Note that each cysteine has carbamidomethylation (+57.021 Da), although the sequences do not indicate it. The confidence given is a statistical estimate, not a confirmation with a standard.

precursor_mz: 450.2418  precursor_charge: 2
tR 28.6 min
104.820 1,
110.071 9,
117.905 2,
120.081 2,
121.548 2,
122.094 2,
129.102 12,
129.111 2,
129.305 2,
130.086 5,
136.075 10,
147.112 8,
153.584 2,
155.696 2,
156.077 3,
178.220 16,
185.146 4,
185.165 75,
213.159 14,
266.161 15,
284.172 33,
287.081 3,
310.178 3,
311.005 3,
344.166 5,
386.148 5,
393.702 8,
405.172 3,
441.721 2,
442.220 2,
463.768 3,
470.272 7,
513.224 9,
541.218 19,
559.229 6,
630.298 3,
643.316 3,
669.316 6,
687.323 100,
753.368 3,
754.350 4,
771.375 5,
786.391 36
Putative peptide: IVGCSVHK
Estimated confidence: 99%
Modified residues: only the fixed ones | Elemental formula: C38H66N12O11S | Monoisotopic mass: 898.4695 Da | Bonds covered: 6 of 7 | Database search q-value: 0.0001 | Precursor neutral mass: 898.469 Da
Marked peaks: 147.112 = y1 | 284.172 = y2 | 470.272 = y4 | 630.298 = y5 | 687.323 = y6 | 344.166 = y6²⁺ | 786.391 = y7 | 393.702 = y7²⁺ | 213.159 = b2 | 753.368 = b7 | 129.102 = y1-H2O | 130.086 = y1-NH3 | 266.161 = y2-H2O | 669.316 = y6-H2O | 185.165 = a2 | 110.071 = imm H

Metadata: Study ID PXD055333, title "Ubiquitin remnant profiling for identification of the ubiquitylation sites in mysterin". Source organism: Homo sapiens. Experimental condition: strain: HEK293T; material: cells; genotype: mysterin RING finger and ATPase mutant (H4014N/K2426A/K2775A) overexpression; extract: K-ε-GG ubiquitin remnant peptide enrichment. Digestion protease: trypsin. For these measurements the instrument was Orbitrap Fusion Lumos and fragmentation was done by HCD.